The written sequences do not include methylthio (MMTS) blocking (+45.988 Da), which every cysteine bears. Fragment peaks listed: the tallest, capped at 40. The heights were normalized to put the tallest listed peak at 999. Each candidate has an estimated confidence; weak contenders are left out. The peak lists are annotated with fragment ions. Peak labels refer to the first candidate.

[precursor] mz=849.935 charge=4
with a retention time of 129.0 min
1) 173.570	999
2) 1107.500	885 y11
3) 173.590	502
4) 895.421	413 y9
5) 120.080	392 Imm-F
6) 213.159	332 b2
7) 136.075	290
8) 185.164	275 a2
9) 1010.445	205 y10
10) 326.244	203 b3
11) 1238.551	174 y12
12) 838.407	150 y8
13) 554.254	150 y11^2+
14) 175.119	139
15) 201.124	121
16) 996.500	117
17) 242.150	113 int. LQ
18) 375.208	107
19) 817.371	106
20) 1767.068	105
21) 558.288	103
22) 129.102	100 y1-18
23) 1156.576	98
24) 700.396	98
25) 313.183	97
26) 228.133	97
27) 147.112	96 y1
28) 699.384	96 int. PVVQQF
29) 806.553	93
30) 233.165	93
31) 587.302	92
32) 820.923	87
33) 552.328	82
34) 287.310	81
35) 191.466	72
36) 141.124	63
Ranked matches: {"VLIFPVVQQFTEAFVQALQMPDGPTSDSGFK": 0.90}
Mods: none | Chemical formula: C157H238N36O46S | Explained intensity: 50% | Backbone bonds with an ion: 8 of 30 | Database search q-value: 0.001

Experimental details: The sample derives from Mus musculus. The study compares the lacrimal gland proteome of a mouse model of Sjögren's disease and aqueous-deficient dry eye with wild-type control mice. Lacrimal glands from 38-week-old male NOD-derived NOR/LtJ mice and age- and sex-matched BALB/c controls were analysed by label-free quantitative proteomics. Sample details: material: lacrimal gland; strain: BALB/c; health: healthy control; time: 38 weeks of age; extract: urea lysate, S-Trap tryptic digest. Proteins were cut into peptides with trypsin. Mass spectrometer Orbitrap Fusion ETD, fragmentation HCD.